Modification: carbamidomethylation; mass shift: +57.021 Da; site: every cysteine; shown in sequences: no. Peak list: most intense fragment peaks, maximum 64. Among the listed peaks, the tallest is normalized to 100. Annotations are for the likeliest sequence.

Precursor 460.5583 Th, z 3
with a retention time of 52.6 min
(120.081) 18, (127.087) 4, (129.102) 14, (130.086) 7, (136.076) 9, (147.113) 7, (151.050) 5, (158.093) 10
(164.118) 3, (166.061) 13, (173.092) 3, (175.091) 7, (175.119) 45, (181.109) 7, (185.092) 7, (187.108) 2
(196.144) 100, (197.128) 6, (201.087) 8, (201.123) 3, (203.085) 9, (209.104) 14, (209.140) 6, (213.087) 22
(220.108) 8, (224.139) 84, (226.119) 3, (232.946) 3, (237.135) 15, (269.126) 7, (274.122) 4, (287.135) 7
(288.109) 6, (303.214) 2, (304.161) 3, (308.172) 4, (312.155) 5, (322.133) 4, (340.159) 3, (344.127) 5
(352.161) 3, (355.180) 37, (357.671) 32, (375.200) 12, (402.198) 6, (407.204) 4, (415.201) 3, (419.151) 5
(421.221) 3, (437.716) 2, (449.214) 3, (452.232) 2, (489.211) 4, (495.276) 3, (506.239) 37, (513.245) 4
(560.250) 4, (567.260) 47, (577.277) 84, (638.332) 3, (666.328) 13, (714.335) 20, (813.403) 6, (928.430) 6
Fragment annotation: -
Sequences that fit: no confident match
Observed mass: 1378.653 Da

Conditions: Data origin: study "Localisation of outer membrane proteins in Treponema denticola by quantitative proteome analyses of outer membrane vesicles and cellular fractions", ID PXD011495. The analysed material came from Treponema denticola ATCC 35405. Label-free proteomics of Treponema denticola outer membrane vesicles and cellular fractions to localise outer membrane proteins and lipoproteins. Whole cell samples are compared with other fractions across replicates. Sample conditions: strain: ATCC 35405. The digest was prepared with trypsin. Mass spectrometer Q Exactive, fragmentation HCD.